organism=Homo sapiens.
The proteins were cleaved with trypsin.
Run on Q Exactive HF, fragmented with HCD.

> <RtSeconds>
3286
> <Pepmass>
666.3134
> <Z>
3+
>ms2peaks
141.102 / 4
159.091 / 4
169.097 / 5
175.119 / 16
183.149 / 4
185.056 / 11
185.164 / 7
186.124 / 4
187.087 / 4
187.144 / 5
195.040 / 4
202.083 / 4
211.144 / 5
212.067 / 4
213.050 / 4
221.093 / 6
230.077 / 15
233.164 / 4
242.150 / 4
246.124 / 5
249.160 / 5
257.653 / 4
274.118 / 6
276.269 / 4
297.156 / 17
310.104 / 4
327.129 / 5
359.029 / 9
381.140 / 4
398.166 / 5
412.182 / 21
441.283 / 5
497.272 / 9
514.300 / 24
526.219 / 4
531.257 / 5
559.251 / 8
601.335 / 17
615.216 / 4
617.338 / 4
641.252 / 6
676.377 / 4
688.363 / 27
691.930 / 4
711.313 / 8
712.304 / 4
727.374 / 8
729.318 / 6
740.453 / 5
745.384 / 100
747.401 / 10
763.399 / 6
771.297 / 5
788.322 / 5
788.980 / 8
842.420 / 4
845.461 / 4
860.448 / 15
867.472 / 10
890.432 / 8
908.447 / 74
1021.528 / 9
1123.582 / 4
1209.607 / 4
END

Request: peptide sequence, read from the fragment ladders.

The uncharged mass of the precursor at m/z 666.3134 (3+) is 1995.918 Da.

y series (read from the C-terminus; start 19.018, water plus a proton):
y1 175.119: +156.101 = R
y? 514.300: +339.181 = residues not identified by this step
y? 601.335: +87.035 = S
y? 688.363: +87.028 = S
y? 745.384: +57.021 = G
y? 908.447: +163.063 = Y
y? 1021.528: +113.081 = L/I
y? 1209.607: +188.079 = tentatively G + M, or S + T, order unknown
Whole peptide (MH+) minus the last y ion: 787.32 = residues not identified by this step

Reading from the N-terminal end, the b series starts at a proton (1.007):
b2 230.077: +229.070 = tentatively D + N, order unknown
b3 327.129: +97.052 = P
b4 398.166: +71.037 = A
b5 526.219: +128.053 = Q
b6 641.252: +115.033 = D
b7 788.322: +147.070 = F

Result: (229.070 Da)PAQDF(188.079 Da)LYGSS(339.181 Da)R, incomplete where a mass is shown. Read L as L or I.

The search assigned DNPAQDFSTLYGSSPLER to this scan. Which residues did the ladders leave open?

- DN: calculated 229.070, observed 229.070
- ST: calculated 188.080, observed 188.079
- PLE: calculated 339.179, observed 339.181
Peptide mass: 1995.917 Da (calculated).

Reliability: 99%
Fragment matches:
m/z 175.119: y1 +R
m/z 514.300: y4 +PLE
m/z 257.653: y4^2
m/z 601.335: y5 +S
m/z 688.363: y6 +S
m/z 745.384: y7 +G
m/z 908.447: y8 +Y
m/z 1021.528: y9 +L
m/z 1209.607: y11 +ST
m/z 230.077: b2 +DN
m/z 327.129: b3 +P
m/z 398.166: b4 +A
m/z 526.219: b5 +Q
m/z 641.252: b6 +D
m/z 788.322: b7 +F
m/z 497.272: y4-NH3
m/z 727.374: y7-H2O
m/z 890.432: y8-H2O
m/z 212.067: b2-H2O
m/z 213.050: b2-NH3
m/z 310.104: b3-NH3
m/z 381.140: b4-NH3
m/z 771.297: b7-NH3
m/z 202.083: a2
m/z 141.102: int PA-CO
m/z 169.097: int PA
m/z 183.149: int PL-CO
m/z 211.144: int PL
m/z 221.093: int YG
m/z 297.156: int PAQ
m/z 412.182: int PAQD
m/z 559.251: int PAQDF